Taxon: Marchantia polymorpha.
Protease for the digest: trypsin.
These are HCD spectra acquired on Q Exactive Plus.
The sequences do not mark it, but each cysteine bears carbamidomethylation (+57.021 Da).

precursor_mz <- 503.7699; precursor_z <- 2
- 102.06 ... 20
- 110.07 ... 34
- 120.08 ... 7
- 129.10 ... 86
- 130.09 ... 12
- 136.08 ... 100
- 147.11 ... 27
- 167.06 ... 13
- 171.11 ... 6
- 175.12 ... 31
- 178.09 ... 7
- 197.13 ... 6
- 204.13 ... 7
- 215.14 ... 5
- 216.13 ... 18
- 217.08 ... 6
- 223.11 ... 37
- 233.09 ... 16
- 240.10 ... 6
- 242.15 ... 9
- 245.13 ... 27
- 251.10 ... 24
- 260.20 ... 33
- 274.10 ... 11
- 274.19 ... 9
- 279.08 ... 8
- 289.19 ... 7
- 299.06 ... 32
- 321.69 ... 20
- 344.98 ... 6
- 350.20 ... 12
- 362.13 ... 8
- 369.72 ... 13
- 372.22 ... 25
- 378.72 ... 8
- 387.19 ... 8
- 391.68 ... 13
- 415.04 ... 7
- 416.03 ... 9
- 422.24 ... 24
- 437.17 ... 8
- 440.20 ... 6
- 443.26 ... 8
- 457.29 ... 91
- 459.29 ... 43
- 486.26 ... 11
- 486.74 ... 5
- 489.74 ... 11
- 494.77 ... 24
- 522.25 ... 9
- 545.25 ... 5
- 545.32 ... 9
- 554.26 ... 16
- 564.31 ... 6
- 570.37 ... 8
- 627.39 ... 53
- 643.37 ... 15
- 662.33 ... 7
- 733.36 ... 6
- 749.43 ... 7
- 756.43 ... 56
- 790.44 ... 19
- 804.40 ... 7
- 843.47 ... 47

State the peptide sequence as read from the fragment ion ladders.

The precursor m/z of 503.7699 at charge 2+ translates to a neutral mass of 1005.525 Da.

y fragments, read from the C-terminus, starting with one water and one proton (19.018):
y1 175.12: +156.10 = R
y ion 457.29: +282.17 = an unread stretch
y ion 570.37: +113.08 = L/I
y ion 627.39: +57.02 = G
y ion 756.43: +129.04 = E
y ion 843.47: +87.04 = S
Remaining mass between the last y ion and MH+: 163.06 = Y

The b ladder begins at 1.007 (a proton) and is read from the N-terminus:
b2 251.10: +250.09 = a gap that could be S + Y
b ion 437.17: +186.07 = a gap that could be W, or A + D, or E + G

Combined: YSEGL[282.17 Da]R. These steps give only the mass of each gap. L is written for L/I.

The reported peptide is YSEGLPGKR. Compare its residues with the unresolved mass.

282.17 = PGK (calculated 282.169)
Total: 1005.524 Da calculated, 1005.525 Da from the precursor.

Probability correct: 99%
Annotated peaks:
136.08: immonium Y
457.29: y(4)
756.43: y(7)
627.39: y(6)
843.47: y(8)
223.11: a(2)
175.12: y(1)
494.77: prec-H2O²⁺
251.10: b(2)
422.24: y(8)²⁺
102.06: immonium E
233.09: b(2)-H2O
369.72: y(7)-H2O²⁺
274.10: internal SEG
570.37: y(5)
362.13: b(3)-H2O
378.72: y(7)²⁺
387.19: internal SEGL
437.17: b(4)
217.08: internal SE
171.11: internal GL